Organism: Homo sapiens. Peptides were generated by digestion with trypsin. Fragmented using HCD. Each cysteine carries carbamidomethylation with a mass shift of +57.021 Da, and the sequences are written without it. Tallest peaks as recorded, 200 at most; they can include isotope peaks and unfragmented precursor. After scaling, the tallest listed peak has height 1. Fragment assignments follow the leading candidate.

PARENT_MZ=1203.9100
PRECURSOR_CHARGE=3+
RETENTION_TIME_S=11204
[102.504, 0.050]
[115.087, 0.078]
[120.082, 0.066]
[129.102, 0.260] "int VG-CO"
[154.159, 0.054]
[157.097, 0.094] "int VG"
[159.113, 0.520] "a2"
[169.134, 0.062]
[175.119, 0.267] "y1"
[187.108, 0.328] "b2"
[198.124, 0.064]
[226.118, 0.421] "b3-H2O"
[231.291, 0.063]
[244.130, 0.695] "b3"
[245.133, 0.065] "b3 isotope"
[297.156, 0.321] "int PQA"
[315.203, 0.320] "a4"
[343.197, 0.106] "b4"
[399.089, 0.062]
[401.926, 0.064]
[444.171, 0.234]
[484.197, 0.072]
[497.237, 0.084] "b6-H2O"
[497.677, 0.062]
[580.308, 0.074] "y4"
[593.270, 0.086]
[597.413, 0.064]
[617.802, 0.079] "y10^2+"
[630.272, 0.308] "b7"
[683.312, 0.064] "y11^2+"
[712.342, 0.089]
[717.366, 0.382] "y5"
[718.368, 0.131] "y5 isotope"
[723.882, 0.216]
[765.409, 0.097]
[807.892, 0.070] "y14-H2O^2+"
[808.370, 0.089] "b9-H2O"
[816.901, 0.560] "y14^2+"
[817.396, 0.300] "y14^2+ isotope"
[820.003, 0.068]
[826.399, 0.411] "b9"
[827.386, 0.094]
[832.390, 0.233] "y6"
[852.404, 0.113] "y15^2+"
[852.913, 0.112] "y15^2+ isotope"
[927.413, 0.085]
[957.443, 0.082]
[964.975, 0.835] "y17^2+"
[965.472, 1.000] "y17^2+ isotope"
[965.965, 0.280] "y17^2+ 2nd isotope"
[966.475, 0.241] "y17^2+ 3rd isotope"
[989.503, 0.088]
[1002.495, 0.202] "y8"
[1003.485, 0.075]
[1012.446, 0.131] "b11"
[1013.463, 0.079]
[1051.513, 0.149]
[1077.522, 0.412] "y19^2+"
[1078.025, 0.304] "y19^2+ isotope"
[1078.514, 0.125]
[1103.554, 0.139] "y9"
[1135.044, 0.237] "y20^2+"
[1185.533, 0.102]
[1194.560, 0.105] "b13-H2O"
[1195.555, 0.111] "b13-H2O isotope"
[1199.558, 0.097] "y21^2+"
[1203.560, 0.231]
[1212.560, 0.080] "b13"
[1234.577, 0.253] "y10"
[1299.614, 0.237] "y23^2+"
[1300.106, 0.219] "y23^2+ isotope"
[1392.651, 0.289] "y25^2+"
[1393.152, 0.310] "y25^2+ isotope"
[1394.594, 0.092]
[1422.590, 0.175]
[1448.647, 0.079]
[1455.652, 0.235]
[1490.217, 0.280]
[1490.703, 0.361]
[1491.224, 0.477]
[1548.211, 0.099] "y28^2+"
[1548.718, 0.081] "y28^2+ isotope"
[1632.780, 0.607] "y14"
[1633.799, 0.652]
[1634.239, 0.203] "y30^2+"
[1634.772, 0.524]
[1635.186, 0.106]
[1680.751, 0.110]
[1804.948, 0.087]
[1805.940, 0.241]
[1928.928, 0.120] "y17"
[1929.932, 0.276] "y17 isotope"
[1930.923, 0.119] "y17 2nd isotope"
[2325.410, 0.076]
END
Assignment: SVGVGDDPVGESLEN[Deamidated]PQPQAPLGMMTGLDHYIER
Confidence: very likely
PTMs: deamidation on N15
Monoisotopic mass: 3608.6763 Da
Precursor mass error: +8.8 ppm
Explained intensity: 69%
Taxon: Homo sapiens
Order not fixed by the main ion series: S1-V2, G5-D6, P8-V9, G10-E11, S12-L13, P16-Q17, P18-Q19, P21-G23, G27-L28, Y31-E33